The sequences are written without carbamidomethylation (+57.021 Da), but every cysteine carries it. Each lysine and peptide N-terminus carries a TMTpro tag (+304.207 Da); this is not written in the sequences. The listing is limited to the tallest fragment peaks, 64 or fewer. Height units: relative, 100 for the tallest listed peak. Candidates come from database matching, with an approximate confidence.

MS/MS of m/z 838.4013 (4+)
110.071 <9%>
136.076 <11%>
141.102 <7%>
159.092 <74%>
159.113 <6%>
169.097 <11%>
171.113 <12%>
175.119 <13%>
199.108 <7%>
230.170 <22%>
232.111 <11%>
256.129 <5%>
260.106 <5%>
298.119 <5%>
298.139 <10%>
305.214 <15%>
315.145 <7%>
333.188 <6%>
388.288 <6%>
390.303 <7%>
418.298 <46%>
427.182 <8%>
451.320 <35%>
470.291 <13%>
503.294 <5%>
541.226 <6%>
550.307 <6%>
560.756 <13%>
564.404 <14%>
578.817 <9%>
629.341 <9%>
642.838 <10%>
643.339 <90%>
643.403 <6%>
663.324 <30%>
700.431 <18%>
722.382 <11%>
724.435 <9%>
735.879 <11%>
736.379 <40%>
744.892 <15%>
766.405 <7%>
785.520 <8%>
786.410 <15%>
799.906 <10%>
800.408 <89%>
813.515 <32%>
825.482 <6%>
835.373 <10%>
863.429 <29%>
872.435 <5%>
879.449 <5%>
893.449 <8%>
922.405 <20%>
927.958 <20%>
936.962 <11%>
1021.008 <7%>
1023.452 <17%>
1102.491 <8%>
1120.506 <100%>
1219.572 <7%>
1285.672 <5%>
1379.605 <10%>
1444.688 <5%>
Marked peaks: 159.092 imm. W, 171.113 GL internal, 175.119 y1, 199.108 PT internal, 232.111 VC-CO internal, 260.106 VC internal, 305.214 cleaved tag, 315.145 WQ internal, 333.188 y3, 470.291 b3 2+, 503.294 y5, 550.307 b4 2+, 560.756 y11 2+, 578.817 b5 2+, 643.339 b6 2+, 663.324 y6, 736.379 b7 2+, 800.408 b8 2+, 835.373 y8, 893.449 b9 2+, 922.405 y9, 927.958 b10-H2O 2+, 936.962 b10 2+, 1023.452 y10, 1102.491 y11-H2O, 1120.506 y11, 1219.572 y12, 1285.672 b6, 1379.605 y13
Shortlist: {"KSDCGEWQWSVCVPTSGDCGLGTR": "99%"}
Monoisotopic mass: 3349.5775 Da | Intensity explained: 61% | Bonds covered: 18 of 23 | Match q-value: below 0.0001 | Protein match: Pleiotrophin (PTN, P21246) | Protein's organism: Homo sapiens

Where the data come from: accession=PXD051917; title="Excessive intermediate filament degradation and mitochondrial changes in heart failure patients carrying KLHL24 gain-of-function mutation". Organism(s): Homo sapiens. Enzyme: trypsin. Instrument: Orbitrap Exploris 480 (fragmentation by HCD).